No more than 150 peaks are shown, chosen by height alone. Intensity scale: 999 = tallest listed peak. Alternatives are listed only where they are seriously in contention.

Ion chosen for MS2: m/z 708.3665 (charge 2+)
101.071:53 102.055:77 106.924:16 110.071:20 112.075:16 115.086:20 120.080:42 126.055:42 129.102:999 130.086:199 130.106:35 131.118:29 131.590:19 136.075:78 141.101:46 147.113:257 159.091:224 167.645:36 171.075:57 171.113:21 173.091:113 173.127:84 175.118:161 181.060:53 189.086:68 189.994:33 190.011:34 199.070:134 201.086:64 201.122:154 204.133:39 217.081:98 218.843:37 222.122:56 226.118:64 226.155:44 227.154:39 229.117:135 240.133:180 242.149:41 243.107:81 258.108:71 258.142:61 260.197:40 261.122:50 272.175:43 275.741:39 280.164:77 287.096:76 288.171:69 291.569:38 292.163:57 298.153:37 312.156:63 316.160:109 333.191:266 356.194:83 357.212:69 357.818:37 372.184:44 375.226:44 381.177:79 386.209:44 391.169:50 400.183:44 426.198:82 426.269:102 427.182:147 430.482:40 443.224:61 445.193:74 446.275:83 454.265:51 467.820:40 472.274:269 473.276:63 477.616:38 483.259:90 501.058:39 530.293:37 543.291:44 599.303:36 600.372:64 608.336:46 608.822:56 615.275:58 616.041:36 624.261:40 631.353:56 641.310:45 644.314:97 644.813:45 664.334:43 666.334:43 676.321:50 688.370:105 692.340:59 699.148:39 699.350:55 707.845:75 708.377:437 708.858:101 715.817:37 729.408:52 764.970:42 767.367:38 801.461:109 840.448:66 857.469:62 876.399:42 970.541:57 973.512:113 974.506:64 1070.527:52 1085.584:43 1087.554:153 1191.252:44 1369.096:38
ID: AEKNGDIGGQIWK
Match confidence: 0.99
Competing matches: none
Modifications: none
Chemical formula: C62H98N18O20
Mass error: -1.4 ppm
Measured neutral mass: 1414.718 Da
Stretches of unproven order: A1-E2, G5-D6, G9-Q10
Explained peaks:
  101.071 immonium Q
  102.055 immonium E
  129.102 y1-H2O
  130.086 y1-NH3
  130.106 y1-H2O isotope
  147.113 y1
  159.091 immonium W
  173.091 a2
  201.086 b2
  243.107 int GGQ
  287.096 int NGD
  312.156 b3-NH3
  316.160 y2-NH3
  333.191 y2
  356.194 int IGGQ
  400.183 int NGDI
  426.198 b4-NH3
  443.224 b4
  446.275 y3
  608.336 y11++
  615.275 b6
  631.353 y5
  664.334 y12-NH3++
  688.370 y6
  699.350 precursor-H2O++
  767.367 b8-H2O
  801.461 y7
  973.512 y9
  1070.527 y10-NH3
  1087.554 y10

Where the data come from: Sample details: run type: standard. The fragments were produced by HCD. No biological sample was used; the peptides were synthesised.